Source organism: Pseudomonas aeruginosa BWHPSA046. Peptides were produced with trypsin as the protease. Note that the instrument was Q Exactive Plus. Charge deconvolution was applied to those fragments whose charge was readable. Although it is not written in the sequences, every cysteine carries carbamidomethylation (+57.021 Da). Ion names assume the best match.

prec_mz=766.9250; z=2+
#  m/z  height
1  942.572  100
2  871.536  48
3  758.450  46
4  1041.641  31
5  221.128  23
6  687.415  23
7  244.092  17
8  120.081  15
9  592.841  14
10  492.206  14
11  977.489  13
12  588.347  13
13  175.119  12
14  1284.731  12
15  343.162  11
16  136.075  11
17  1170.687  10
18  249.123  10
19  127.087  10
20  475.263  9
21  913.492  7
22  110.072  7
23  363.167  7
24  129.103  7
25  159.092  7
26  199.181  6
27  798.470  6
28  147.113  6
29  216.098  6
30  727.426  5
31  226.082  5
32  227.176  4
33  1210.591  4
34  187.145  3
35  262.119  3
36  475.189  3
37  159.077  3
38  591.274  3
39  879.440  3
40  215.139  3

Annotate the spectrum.
y9 (942.572), y8 (871.536), y7 (758.450), y10 (1041.641), a2 (221.128), y6 (687.415), internal NE (244.092), imm F (120.081), b4 (492.206), y5 (588.347), y1 (175.119), y12 (1284.731), internal NEV (343.162), y11 (1170.687), b2 (249.123), y4 (475.263), b3 (363.167), internal NE-CO (216.098), internal NE-H2O (226.082), internal FN (262.119), b5 (591.274)

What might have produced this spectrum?
TFNEVALAVINSVR (99%)